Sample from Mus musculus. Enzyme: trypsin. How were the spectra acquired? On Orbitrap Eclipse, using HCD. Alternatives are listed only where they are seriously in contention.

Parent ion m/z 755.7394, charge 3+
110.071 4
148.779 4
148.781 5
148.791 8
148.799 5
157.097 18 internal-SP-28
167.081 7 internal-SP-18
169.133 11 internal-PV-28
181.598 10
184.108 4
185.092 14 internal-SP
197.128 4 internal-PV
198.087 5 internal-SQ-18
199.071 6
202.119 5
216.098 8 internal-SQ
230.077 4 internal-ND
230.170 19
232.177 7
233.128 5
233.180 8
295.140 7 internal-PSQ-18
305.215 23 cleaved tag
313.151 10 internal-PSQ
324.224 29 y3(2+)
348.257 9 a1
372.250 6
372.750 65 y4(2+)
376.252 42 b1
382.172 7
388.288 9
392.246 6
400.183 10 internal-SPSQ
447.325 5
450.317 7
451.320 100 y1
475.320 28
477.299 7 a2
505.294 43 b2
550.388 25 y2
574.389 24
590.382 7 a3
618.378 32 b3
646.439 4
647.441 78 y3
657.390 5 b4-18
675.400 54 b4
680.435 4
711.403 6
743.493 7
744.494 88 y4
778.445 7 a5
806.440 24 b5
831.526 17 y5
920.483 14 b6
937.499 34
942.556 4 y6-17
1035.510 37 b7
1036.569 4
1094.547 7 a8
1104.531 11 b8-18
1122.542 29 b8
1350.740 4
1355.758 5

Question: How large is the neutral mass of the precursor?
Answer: The expression (m/z − 1.00728) × 3 evaluates to 2264.196 Da.

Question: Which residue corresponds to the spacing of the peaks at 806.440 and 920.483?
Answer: The spacing of 114.043 matches asparagine (N), whose residue mass is 114.043.

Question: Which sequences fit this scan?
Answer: (tmtpro)-AELGMNDSPSQSPPVK(tmtpro), probability 99%
Probably mixed in: (tmtpro)-AVVPEMEK(tmtpro) [z=2] - b2 475.320, b3 574.389, y3 711.403, y5 937.499, y6 1036.569